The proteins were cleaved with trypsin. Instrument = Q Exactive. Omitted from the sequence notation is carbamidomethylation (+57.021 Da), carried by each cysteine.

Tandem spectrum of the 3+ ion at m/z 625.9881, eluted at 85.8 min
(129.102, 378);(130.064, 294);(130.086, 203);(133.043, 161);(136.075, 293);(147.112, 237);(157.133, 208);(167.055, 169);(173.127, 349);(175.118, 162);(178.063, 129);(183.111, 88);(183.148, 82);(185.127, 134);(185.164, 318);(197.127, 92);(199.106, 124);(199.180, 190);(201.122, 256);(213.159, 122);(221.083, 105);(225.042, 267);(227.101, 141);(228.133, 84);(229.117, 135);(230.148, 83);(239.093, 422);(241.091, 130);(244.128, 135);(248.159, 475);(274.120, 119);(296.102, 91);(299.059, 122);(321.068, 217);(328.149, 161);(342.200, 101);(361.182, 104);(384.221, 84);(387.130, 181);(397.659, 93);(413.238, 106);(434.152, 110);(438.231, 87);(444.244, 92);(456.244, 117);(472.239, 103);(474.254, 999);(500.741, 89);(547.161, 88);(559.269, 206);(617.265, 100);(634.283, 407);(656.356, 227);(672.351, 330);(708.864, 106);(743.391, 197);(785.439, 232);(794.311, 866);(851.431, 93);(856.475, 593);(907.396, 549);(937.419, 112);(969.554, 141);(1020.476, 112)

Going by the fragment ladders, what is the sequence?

The precursor ion (m/z 625.9881, charge 3+) has a neutral mass of 1874.942 Da.

y ladder, starting at 19.018 for water plus a proton, read from the C-terminus:
y1 147.112: +128.094 = K
y2 248.159: +101.047 = T
y4 474.254: +226.095 = a gap that could be E + P
y5 634.283: +160.029 = C(+57.02)
y6 794.311: +160.028 = C(+57.02)
y7 907.396: +113.085 = L/I
y8 1020.476: +113.080 = L/I
From the last y ion to the whole peptide (MH+): 855.47 = an unresolved gap

Start at 1.007 (a proton) and follow the b series from the N-terminus:
b2 201.122: +200.115 = a gap that could be L/I + S, or T + V
b4 444.244: +243.122 = a gap that could be D + K, or R + S
b5 559.269: +115.025 = D
b6 672.351: +113.082 = L/I
b7 785.439: +113.088 = L/I
b8 856.475: +71.036 = A
b9 969.554: +113.079 = L/I

Sequence with mass gaps: <gap 200.115><gap 243.122>DLLALLCC<gap 226.095>TK. Any L could be I.

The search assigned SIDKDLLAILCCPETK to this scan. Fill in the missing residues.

- SI: calculated 200.116, observed 200.115
- DK: calculated 243.122, observed 243.122
- PE: calculated 226.095, observed 226.095
Peptide mass: 1874.948 Da (calculated).

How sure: very strong, 99%
Explained peaks:
m/z 474.254: y4
m/z 794.311: y6
m/z 856.475: b8
m/z 907.396: y7
m/z 248.159: y2
m/z 634.283: y5
m/z 129.102: y1-H2O
m/z 173.127: a2
m/z 672.351: b6
m/z 201.122: b2
m/z 147.112: y1
m/z 785.439: b7
m/z 321.068: int CC
m/z 157.133: int LA-CO
m/z 559.269: b5
m/z 130.086: y1-NH3
m/z 387.130: int CPE
m/z 328.149: int PET
m/z 133.043: imm(C(cam))
m/z 969.554: b9
m/z 227.101: int PE
m/z 229.117: y4-NH3++
m/z 244.128: int DK
m/z 185.127: int LA
m/z 199.106: int PE-CO
m/z 274.120: int LC
m/z 456.244: y4-H2O
m/z 1020.476: y8
m/z 434.152: int LCC
m/z 413.238: int DLLA
m/z 472.239: int IDKD
m/z 342.200: int DLL
m/z 617.265: y5-NH3
m/z 397.659: y6++
m/z 444.244: b4
m/z 547.161: int CCPE
m/z 183.111: b2-H2O
m/z 384.221: b7-H2O++
m/z 230.148: y2-H2O